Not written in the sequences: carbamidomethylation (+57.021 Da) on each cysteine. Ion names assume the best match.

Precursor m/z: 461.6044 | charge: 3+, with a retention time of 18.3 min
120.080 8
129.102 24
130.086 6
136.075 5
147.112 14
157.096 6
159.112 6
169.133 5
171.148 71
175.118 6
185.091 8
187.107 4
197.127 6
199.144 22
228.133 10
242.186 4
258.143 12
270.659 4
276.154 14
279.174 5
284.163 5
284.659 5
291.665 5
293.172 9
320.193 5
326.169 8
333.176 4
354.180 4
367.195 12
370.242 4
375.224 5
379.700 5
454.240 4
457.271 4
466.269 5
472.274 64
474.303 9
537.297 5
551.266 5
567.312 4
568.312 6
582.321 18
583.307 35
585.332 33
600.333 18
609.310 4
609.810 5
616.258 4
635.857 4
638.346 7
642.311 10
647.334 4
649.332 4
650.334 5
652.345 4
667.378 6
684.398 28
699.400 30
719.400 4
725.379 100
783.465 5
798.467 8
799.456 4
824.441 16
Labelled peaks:
ion	m/z
y1+ +K	147.11
y2+ +E	276.15
y3+ +V	375.22
y4+ +P	472.27
y5+ +Q	600.33
y6+ +V	699.40
y7+ +V	798.47
b2+ +LK	242.19
b4+ +GA	370.24
b5+ +S	457.27
b6+ +Q	585.33
b6++	293.17
b7+ +V	684.40
b8+ +V	783.47
y1-H2O+	129.10
y1-NH3+	130.09
y2-H2O+	258.14
y5-H2O+	582.32
y5-NH3+	583.31
y5-H2O++	291.67
b6-NH3+	568.31
b6-H2O++	284.16
b6-NH3++	284.66
b7-NH3+	667.38
PV-CO internal	169.13
VV-CO internal	171.15
PV internal	197.13
VV internal	199.14
QV internal	228.13
PVE internal	326.17
Leading candidate: LKGASQVVQPVEK
Match confidence: 99%
Also possible: none found
Precursor mass error: -1.1 ppm | Species: Caenorhabditis elegans | Neutral mass: 1381.791 Da | Order not shown by the fragments: L1-K2, G3-A4

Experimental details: The sample was obtained from Caenorhabditis elegans. Proteolysis: trypsin. Mass spectrometer Orbitrap Exploris 480, fragmentation HCD.